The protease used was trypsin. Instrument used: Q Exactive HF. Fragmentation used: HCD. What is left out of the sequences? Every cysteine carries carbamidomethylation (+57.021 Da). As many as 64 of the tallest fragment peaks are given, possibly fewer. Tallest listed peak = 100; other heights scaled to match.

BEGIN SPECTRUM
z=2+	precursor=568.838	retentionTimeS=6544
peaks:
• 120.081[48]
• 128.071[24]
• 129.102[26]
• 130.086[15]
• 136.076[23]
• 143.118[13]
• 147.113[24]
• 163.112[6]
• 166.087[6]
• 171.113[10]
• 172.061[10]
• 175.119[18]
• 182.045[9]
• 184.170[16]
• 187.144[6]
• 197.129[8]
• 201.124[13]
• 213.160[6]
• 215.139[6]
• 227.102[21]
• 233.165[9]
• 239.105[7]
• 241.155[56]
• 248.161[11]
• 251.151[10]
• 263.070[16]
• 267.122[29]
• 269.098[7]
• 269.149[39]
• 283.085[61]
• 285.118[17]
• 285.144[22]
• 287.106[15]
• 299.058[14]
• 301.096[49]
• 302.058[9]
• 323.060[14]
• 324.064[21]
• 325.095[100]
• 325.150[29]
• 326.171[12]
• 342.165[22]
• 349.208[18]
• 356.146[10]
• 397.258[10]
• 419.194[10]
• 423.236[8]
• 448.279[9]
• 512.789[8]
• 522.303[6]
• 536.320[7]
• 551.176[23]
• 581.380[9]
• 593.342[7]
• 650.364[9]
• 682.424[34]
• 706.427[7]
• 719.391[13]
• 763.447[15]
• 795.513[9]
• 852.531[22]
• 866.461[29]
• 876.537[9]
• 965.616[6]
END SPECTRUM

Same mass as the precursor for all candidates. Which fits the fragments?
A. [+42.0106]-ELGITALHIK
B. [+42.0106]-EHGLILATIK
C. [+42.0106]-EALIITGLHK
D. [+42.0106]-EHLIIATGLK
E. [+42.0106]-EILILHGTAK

[+42.0106]-ELGITALHIK, choice A. Matching b and y ions: 10 for A, 3 for B, 4 for C, 3 for D and 5 for E.

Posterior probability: 85%
Explained peaks:
y1 147.113
y3 397.258
y5 581.380
y6 682.424
y7 795.513
y8 852.531
y9 965.616
b1 172.061
b2 285.144
b3 342.165
y1-H2O 129.102
y1-NH3 130.086